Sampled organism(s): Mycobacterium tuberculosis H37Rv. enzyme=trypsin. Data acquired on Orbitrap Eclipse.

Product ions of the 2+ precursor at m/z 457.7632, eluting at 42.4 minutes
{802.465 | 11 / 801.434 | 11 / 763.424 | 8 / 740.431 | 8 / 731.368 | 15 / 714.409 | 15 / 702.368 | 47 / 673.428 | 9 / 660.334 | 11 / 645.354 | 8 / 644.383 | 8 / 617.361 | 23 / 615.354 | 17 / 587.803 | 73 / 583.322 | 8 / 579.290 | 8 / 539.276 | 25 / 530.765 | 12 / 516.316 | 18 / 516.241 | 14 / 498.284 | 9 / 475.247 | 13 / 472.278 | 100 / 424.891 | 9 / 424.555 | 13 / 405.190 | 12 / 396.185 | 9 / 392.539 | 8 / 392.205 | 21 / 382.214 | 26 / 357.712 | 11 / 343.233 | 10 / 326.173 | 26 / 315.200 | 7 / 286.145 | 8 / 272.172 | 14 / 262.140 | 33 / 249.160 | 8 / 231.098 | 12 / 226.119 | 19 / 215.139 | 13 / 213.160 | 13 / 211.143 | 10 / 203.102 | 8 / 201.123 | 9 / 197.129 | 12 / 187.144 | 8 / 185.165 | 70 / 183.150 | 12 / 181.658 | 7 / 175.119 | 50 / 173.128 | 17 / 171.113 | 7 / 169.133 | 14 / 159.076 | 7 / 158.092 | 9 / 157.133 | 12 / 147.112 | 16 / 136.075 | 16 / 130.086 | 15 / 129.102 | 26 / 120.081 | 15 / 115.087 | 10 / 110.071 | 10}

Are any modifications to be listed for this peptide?
None.

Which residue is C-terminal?
The residue is lysine (K).

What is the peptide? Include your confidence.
{"LVTEPIDK": "99%"}

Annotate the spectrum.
{"129.102": "y1-18", "130.086": "y1-17", "147.112": "y1", "185.165": "a2", "213.160": "b2", "262.140": "y2", "326.173": "int PID", "472.278": "y4", "702.368": "y6", "801.434": "y7"}

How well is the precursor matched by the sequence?
Using the theoretical m/z of 457.7633, one obtains an error of -0.2 ppm.

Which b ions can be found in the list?
b2.